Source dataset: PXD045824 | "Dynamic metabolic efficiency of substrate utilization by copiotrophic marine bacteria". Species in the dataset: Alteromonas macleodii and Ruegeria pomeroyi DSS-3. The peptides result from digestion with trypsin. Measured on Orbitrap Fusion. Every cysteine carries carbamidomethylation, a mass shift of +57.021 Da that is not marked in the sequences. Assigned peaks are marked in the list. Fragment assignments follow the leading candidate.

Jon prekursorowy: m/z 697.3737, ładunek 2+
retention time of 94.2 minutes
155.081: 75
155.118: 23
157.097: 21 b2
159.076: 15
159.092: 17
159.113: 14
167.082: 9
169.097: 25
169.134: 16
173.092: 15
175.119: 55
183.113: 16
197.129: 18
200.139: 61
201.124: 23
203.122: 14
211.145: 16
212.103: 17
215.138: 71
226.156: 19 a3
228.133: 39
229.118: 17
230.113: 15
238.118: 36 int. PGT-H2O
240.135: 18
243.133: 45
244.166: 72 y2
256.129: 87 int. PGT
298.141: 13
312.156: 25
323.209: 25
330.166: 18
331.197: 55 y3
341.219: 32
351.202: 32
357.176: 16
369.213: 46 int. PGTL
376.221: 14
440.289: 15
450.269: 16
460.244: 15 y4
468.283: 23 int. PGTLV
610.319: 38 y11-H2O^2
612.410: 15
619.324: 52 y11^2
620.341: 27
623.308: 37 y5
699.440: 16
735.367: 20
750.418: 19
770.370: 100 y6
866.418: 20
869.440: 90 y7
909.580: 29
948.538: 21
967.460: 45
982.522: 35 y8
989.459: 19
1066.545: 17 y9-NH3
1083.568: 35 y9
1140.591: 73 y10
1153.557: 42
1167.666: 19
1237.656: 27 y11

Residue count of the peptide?
Its length is 13 residues.

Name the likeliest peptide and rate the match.
  GVPGTLVFYESPK, almost certain, 99%
Likely interfering peptide: LESVTMDMLGTAK, 2+, precursor 698.34. Ions: 243.13 = b2, 330.17 = b3, 376.22 = y4, 620.34 = y6, 735.37 = y7, 967.46 = y9, 1153.56 = y11